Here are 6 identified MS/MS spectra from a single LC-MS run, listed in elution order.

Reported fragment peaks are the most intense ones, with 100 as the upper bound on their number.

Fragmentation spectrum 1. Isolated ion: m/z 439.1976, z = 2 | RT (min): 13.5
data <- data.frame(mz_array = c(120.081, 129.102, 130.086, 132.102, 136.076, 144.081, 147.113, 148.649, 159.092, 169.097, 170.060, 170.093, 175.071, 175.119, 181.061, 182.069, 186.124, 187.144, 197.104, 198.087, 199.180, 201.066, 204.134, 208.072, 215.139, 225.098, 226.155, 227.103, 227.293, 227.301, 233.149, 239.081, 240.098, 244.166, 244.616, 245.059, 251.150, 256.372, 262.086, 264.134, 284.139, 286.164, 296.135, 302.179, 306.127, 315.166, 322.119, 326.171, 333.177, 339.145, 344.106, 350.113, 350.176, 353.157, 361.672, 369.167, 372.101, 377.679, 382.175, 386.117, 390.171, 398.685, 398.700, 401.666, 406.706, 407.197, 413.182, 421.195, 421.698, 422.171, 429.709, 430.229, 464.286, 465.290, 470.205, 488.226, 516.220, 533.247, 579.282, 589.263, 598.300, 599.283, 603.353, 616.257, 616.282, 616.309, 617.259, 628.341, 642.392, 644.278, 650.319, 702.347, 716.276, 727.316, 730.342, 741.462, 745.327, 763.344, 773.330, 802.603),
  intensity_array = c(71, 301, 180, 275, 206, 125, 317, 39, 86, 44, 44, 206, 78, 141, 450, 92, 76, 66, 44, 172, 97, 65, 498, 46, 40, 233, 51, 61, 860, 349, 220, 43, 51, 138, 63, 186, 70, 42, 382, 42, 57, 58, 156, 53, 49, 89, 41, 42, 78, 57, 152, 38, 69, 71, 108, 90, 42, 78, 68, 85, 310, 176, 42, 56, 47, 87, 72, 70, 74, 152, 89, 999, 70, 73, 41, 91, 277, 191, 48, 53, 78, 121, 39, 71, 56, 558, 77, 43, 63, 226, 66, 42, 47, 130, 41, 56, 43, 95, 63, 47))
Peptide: NM[+15.9949]WPEGK
Confidence in the match: 0.99
Cleavages seen: 6 of 6
Protein match: Unconventional myosin-Id (MYO1D, O94832)
Assignments: y4 at 430.229, y5 at 616.309, y2 at 204.134, b2 at 262.086, y1 at 147.113, y1-H2O at 129.102, b2-NH3 at 245.059, y1-NH3 at 130.086, b2-CH4SO at 198.087, y5-NH3 at 599.283, y6 at 763.344, y3-H2O at 315.166, precursor-CH4SO^2 at 407.197, immonium W at 159.092, y3 at 333.177, y5-H2O at 598.300, y2-H2O at 186.124, int. WPE at 413.182, y6-CH4SO^2 at 350.176, y6^2 at 382.175, y6-H2O at 745.327, int. WPEG at 470.205
Another precursor seems to contribute: SHAGYQTI (2+, m/z 438.71): y1 at 132.102, b2 at 225.098, y2 at 233.149, b3 at 296.135, b4 at 353.157, b5 at 516.220, b6 at 644.278

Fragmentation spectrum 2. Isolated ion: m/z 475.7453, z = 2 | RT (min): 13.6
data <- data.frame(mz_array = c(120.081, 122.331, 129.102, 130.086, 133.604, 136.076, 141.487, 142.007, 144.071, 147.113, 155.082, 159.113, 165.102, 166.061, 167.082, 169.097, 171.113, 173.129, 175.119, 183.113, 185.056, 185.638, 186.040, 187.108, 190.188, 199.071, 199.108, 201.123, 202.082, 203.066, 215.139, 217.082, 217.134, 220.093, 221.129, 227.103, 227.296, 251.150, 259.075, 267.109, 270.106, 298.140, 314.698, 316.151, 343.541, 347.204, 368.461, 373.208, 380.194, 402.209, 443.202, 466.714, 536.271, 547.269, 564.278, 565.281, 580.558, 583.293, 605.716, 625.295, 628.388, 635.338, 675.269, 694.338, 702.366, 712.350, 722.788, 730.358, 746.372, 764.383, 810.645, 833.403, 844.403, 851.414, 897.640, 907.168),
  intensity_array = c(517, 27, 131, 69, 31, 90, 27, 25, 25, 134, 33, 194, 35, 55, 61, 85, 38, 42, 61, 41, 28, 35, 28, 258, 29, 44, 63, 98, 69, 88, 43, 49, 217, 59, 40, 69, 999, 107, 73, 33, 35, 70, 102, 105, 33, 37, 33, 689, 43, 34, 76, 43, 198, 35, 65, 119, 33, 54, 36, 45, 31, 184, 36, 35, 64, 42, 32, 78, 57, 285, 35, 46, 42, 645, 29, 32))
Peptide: VSEVYPEK
Confidence in the match: 0.99
Cleavages seen: 6 of 7
Protein match: Solute carrier family 2, facilitated glucose transporter member 5 (SLC2A5, P22732)
Assignments: y3 at 373.208, y7 at 851.414, y6 at 764.383, b2 at 187.108, y4 at 536.271, a2 at 159.113, y5 at 635.338, y1 at 147.113, y1-H2O at 129.102, b3 at 316.151, immonium Y at 136.076, b2-H2O at 169.097, b3-H2O at 298.140, y1-NH3 at 130.086, int. PE at 227.103, int. PE-CO at 199.108, y6-H2O at 746.372, int. SE at 217.082, y7-H2O at 833.403, int. SE-H2O at 199.071

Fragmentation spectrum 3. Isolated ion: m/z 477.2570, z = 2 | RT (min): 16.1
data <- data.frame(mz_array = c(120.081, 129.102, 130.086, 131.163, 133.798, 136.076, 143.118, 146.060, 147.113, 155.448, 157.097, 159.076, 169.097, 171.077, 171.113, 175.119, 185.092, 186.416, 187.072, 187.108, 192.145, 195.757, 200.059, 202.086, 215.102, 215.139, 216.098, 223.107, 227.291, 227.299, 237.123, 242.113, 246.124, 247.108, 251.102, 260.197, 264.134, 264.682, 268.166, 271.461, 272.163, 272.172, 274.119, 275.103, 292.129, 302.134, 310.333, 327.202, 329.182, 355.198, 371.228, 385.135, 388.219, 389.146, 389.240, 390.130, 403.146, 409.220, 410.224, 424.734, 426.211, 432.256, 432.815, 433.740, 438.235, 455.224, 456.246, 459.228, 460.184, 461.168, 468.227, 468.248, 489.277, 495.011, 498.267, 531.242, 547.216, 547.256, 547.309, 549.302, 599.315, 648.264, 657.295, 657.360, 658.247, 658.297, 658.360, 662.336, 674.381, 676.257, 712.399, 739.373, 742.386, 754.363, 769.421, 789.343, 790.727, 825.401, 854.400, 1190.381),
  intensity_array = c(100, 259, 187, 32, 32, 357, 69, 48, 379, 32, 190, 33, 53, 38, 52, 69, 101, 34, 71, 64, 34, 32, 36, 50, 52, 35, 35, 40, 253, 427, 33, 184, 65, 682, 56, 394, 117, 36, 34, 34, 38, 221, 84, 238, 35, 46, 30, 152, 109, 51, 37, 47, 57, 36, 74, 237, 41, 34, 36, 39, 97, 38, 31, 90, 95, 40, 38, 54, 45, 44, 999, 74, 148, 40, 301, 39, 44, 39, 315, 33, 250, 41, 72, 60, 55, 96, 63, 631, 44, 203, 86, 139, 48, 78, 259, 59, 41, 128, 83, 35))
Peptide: SPGLTPEPR
Confidence in the match: 0.99
Cleavages seen: 7 of 8
Protein match: P-selectin glycoprotein ligand 1 (SELPLG, Q14242)
Assignments: y4 at 498.267, y7 at 769.421, y5 at 599.315, y2 at 272.172, a2 at 157.097, b3 at 242.113, a4 at 327.202, b2 at 185.092, b5-H2O at 438.235, y8^2 at 433.740, y6 at 712.399, precursor-H2O^2 at 468.248, y1 at 175.119, b4 at 355.198, y8-H2O^2 at 424.734, b5 at 456.246
Another precursor seems to contribute: VDSYGGSLR (2+, m/z 477.24): b2 at 215.102, b3 at 302.134, y4 at 432.256, y5 at 489.277, y7 at 739.373, y8 at 854.400

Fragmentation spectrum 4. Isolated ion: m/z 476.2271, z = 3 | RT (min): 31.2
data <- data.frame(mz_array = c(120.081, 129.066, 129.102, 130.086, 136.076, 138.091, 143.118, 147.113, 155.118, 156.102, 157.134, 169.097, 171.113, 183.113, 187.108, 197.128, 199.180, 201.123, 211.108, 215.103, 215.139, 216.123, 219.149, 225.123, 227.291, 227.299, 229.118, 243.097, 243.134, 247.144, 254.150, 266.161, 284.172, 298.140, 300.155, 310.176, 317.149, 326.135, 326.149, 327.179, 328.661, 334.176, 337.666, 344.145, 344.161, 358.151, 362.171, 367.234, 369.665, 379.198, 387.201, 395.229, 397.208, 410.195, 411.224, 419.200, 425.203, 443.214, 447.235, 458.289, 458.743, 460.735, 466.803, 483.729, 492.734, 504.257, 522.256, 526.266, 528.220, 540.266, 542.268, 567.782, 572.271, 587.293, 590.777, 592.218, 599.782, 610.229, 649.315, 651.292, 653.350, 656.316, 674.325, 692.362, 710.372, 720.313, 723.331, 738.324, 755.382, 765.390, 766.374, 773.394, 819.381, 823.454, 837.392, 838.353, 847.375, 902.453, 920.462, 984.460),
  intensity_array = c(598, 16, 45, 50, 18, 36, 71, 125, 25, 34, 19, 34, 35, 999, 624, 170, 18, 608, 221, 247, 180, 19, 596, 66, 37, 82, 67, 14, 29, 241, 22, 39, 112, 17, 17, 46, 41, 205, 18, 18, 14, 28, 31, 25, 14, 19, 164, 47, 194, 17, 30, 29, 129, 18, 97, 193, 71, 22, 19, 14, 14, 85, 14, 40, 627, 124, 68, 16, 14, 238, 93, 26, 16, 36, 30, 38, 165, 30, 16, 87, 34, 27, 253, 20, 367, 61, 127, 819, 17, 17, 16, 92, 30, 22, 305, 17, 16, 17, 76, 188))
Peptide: EVDVFVSM[+15.9949]GYHK
Confidence in the match: 0.99
Cleavages seen: 11 of 11
Protein match: Hyaluronan and proteoglycan link protein 1 (HAPLN1, P10915)
Assignments: y6 at 738.324, y8^2 at 492.734, int. VS at 187.108, a2 at 201.123, immonium F at 120.081, int. VF-CO at 219.149, y7 at 837.392, y6-CH4SO at 674.325, int. VD at 215.103, int. VF at 247.144, b2-H2O at 211.108, b3-H2O at 326.135, y6^2 at 369.665, y7^2 at 419.200, y8 at 984.460, y10^2 at 599.782, int. DVF at 362.171, y1 at 147.113, y4 at 504.257, y2 at 284.172, y9^2 at 542.268, y7-CH4SO at 773.394, y5 at 651.292, y8-CH4SO^2 at 460.735, y8-CH4SO at 920.462, b4-H2O at 425.203, b2 at 229.118, y6-H2O at 720.313, y1-NH3 at 130.086, y1-H2O at 129.102, y8-H2O^2 at 483.729, y2-H2O at 266.161, y5-CH4SO at 587.293, int. VS-H2O at 169.097, y6-CH4SO^2 at 337.666, y7-H2O at 819.381, y7-CH4SO^2 at 387.201, y10-H2O^2 at 590.777, int. FVS at 334.176, y10-CH4SO^2 at 567.782, b3 at 344.145, b4 at 443.214, y3 at 447.235, int. GYH at 358.151, immonium Y at 136.076, y7-H2O^2 at 410.195, y5^2 at 326.149, y11^2 at 649.315, b5-H2O at 572.271
Another precursor seems to contribute: ELGLETYK (2+, m/z 476.75): b2 at 243.134, b3 at 300.155, y2 at 310.176, y3 at 411.224, y4 at 540.266, y5 at 653.350, y6 at 710.372, y7 at 823.454

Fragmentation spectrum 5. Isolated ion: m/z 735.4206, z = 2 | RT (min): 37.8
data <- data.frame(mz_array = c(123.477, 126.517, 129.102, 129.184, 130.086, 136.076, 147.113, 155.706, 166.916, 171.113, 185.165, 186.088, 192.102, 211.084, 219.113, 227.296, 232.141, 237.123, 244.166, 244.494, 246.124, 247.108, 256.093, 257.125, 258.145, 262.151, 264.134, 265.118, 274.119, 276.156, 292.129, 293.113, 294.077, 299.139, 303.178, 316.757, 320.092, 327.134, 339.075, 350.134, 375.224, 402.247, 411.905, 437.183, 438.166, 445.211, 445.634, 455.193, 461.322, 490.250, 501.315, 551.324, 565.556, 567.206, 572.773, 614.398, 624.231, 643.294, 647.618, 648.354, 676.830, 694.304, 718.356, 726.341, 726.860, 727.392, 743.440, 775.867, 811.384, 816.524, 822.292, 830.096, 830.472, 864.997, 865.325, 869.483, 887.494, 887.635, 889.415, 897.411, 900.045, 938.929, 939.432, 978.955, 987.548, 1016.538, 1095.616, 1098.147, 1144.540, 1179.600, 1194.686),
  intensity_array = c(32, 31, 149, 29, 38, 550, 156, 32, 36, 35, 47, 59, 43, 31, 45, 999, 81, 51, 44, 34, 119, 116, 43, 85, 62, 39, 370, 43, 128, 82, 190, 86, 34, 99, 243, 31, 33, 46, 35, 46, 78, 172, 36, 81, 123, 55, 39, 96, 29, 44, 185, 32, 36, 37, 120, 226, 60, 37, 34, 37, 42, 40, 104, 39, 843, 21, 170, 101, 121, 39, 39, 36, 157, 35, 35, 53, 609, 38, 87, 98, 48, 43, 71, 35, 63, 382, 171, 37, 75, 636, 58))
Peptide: ANALLIREVDVEK
Confidence in the match: 0.90
Cleavages seen: 8 of 12
Protein match: Guanine nucleotide-binding protein subunit alpha-11 (GNA11, P29992)
Assignments: b10 at 1095.616, y1 at 147.113, y1-H2O at 129.102, y6 at 718.356, b3 at 257.125, y2 at 276.156, y3 at 375.224, y8 at 987.548, y2-H2O at 258.145, b2 at 186.088, b11 at 1194.686, y4 at 490.250, y1-NH3 at 130.086
Another precursor seems to contribute: QYYEGSEIVVAGR (2+, m/z 735.86): y2 at 232.141, b2 at 292.129, y3 at 303.178, y4 at 402.247, b3 at 455.193, y5 at 501.315, y6 at 614.398, y7 at 743.440, y8 at 830.472, y9 at 887.494, y10 at 1016.538, y11 at 1179.600

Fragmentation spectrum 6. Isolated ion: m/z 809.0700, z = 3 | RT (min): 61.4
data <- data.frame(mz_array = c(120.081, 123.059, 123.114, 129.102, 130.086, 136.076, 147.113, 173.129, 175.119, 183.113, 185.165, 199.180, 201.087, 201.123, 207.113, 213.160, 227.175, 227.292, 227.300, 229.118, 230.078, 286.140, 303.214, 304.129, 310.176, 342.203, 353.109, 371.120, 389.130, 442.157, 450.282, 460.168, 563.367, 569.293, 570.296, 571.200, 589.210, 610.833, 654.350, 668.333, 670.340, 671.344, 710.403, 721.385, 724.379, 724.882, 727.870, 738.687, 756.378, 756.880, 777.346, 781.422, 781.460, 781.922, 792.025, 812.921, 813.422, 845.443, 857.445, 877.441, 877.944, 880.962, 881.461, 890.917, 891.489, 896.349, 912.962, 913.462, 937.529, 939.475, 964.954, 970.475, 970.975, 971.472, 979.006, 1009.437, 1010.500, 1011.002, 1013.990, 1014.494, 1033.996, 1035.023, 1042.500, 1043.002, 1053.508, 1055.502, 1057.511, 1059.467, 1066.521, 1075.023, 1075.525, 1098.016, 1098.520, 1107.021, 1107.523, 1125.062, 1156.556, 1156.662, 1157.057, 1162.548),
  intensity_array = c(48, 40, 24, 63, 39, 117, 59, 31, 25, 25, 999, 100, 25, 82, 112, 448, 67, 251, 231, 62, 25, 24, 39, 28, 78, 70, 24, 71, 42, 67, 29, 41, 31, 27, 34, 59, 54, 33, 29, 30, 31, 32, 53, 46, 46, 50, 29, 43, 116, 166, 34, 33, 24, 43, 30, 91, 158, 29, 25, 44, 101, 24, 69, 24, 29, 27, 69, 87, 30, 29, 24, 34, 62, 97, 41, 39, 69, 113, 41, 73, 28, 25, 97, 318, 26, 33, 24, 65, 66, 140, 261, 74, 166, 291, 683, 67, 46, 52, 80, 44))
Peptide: IVEGSDAEIGM[+15.9949]SPWQVM[+15.9949]LFRK
Confidence in the match: 0.99
Cleavages seen: 18 of 20
Protein match: Prothrombin (F2, P00734)
Assignments: a2 at 185.165, y19^2 13C at 1107.523, b2 at 213.160, y19^2 at 1107.021, y19-CH4SO^2 13C at 1075.525, y19-H2O^2 13C at 1098.520, y12^2 13C at 756.880, y13^2 13C at 813.422, y19-CH4SO^2 at 1075.023, y12^2 at 756.378, y18-CH4SO^2 13C at 1011.002, b10 at 971.472, y18^2 at 1042.500, y13^2 at 812.921, y15^2 13C at 913.462, y20^2 13C at 1157.057, y19-H2O^2 at 1098.016, y17^2 13C at 1014.494, b3 at 342.203, y15^2 at 912.962, y18-CH4SO^2 at 1010.500, y1-H2O at 129.102, y16^2 13C at 970.975, y1 at 147.113, y5 at 710.403, y9-CH4SO at 1156.662, y12-CH4SO^2 13C at 724.882, immonium F at 120.081, y20^2 at 1156.556, y12-CH4SO^2 at 724.379, y14^2 at 877.441, int. EGSD at 389.130, y17^2 at 1013.990, y1-NH3 at 130.086, y2 at 303.214, y16^2 at 970.475, y9^2 at 610.833, y4 at 563.367, y7 at 937.529, y14-CH4SO^2 at 845.443, y11^2 at 727.870, y3 at 450.282, y10^2 at 654.350, y18-NH3^2 at 1033.996, y15-CH4SO^2 at 880.962, int. VEG at 286.140

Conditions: Sample origin: Homo sapiens. Tissue was pulverised and extracted in RIPA buffer. EVs were isolated by collagenase digestion, size exclusion chromatography and density gradient ultracentrifugation. Digestion used the PreOmics iST kit (Lys-C/trypsin). Label-free LC-MS/MS was run on an Orbitrap Exploris 480. Digestion was done with trypsin. Spectra were acquired by HCD fragmentation; the instrument was Orbitrap Exploris 480.